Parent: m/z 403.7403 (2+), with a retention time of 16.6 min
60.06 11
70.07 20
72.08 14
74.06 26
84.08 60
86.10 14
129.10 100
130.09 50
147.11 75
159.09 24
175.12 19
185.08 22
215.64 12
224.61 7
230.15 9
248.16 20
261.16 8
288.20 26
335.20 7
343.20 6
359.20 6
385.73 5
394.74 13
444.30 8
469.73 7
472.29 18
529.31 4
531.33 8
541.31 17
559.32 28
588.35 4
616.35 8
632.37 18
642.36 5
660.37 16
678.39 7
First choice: RTTLSTK
Assignment confidence: 90%
Mods: none
Formula: C33H63N11O12
Calculated monoisotopic mass: 805.4658 Da
Backbone bonds with an ion: 4 of 6
Source protein: Wings apart-like protein homolog (Wapl, Q65Z40)
Organism: Mus musculus
Measured neutral mass: 805.466 Da
Order taken from the database: R1-T3
Annotation: [(74.06, "immonium T"), (84.08, "immonium K-NH3"), (86.10, "immonium L/I"), (129.10, "y1-H2O"), (130.09, "y1-NH3"), (147.11, "y1"), (215.64, "y4-H2O²⁺"), (230.15, "y2-H2O"), (248.16, "y2"), (335.20, "y3"), (359.20, "b3"), (394.74, "precursor-H2O²⁺"), (444.30, "a4"), (472.29, "b4"), (531.33, "a5"), (541.31, "b5-H2O"), (559.32, "b5"), (632.37, "a6"), (642.36, "b6-H2O"), (660.37, "b6")]

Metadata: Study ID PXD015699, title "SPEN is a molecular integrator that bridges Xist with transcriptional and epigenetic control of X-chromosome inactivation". Organism of origin: Mus musculus. The digestion used trypsin. How were the spectra acquired? On Q Exactive HF-X, using HCD.